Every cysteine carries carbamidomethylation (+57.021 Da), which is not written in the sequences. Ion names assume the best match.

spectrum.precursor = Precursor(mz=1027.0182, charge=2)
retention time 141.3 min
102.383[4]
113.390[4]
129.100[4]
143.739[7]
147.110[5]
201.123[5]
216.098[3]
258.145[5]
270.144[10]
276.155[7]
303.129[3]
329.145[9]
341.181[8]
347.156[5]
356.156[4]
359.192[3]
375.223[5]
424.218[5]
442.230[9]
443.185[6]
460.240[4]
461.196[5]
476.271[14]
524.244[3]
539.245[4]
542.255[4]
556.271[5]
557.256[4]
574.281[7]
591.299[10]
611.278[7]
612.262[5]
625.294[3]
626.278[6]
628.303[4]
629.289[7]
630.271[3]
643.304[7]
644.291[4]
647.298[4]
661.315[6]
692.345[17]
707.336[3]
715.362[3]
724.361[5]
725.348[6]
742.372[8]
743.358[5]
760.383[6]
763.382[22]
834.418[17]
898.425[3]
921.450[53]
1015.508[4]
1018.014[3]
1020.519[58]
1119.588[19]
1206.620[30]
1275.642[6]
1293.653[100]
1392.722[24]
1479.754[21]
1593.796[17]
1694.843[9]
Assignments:
- 147.110: y1 +K
- 276.155: y2 +E
- 375.223: y3 +V
- 476.271: y4 +T
- 591.299: y5 +D
- 692.345: y6 +T
- 763.382: y7 +A
- 834.418: y8 +A
- 921.450: y9 +S
- 1020.519: y10 +V
- 1119.588: y11 +V
- 1206.620: y12 +S
- 1293.653: y13 +S
- 1392.722: y14 +V
- 1479.754: y15 +S
- 1593.796: y16 +N
- 1694.843: y17 +T
- 201.123: b2 +IS
- 359.192: b4 +SA
- 460.240: b5 +T
- 574.281: b6 +N
- 661.315: b7 +S
- 760.383: b8 +V
- 258.145: y2-H2O
- 1275.642: y13-H2O
- 270.144: b3-H2O
- 341.181: b4-H2O
- 442.230: b5-H2O
- 556.271: b6-H2O
- 557.256: b6-NH3
- 643.304: b7-H2O
- 644.291: b7-NH3
- 742.372: b8-H2O
- 743.358: b8-NH3
- 1015.508: b11-H2O
- 1018.014: prec-H2O^2+
- 216.098: internal TN
- 303.129: internal TNS
- 347.156: internal SSAT
Peptide candidates: {"ISSATNSVSSVVSAATDTVEK": "high"}
Mods: none | Calculated monoisotopic mass: 2052.0223 Da | Error: -0.2 ppm | Matched intensity: 82% | Backbone bonds with an ion: 18 of 20 | Order taken from the database: I1-S2, S3-A4

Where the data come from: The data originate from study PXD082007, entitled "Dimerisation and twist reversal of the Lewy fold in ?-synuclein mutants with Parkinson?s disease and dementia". The sample derives from Homo sapiens. The protease used was trypsin. Spectra were acquired by HCD fragmentation.